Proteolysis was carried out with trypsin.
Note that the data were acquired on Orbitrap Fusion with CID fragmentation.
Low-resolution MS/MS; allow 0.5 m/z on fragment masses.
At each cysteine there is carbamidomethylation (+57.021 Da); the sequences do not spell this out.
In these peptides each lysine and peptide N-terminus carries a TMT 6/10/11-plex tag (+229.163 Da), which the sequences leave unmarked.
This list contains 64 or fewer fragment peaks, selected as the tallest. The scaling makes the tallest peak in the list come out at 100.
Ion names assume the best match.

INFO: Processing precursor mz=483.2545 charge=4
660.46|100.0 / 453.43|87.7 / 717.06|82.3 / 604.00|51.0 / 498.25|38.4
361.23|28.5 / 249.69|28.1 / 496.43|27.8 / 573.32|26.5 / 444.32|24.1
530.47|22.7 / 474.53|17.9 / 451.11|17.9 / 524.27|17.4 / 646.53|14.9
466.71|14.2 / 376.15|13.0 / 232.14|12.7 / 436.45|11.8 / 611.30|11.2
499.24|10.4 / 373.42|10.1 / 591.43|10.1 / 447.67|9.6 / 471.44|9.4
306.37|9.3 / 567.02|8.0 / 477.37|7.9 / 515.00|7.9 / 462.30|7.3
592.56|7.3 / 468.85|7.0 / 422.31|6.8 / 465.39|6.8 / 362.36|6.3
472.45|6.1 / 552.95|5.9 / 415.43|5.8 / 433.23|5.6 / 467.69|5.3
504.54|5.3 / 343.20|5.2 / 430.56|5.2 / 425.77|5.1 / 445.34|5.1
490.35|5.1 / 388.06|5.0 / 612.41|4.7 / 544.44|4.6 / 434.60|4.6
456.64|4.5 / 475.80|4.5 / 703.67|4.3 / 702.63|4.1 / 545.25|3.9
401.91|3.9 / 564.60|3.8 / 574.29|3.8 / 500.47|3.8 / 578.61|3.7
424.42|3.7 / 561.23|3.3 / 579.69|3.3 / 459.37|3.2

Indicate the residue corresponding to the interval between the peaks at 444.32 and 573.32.
The gap is 129.00, which matches glutamate (E), residue mass 129.04.

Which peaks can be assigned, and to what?
y2 (232.14) | y4++ (249.69) | y5++ (306.37) | y3-H2O (343.20) | y3 (361.23) | y3 13C (362.36) | y7++ (436.45) | b2 (444.32) | b2 13C (445.34) | y11+++ (453.43) | y12+++ (496.43) | y4 (498.25) | y4 13C (499.24) | b11+++ (524.27) | b7++ (530.47) | b3 (573.32) | b3 13C (574.29) | b8++ (604.00) | y5 (611.30) | y5 13C (612.41) | b9++ (660.46) | b10++ (717.06)

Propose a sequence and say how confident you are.
VDENRSEFLLHEGR (prob. 0.99)

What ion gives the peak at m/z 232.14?
You are looking at y2 at m/z 232.14, which corresponds to the last 2 residues (GR), charge 1+.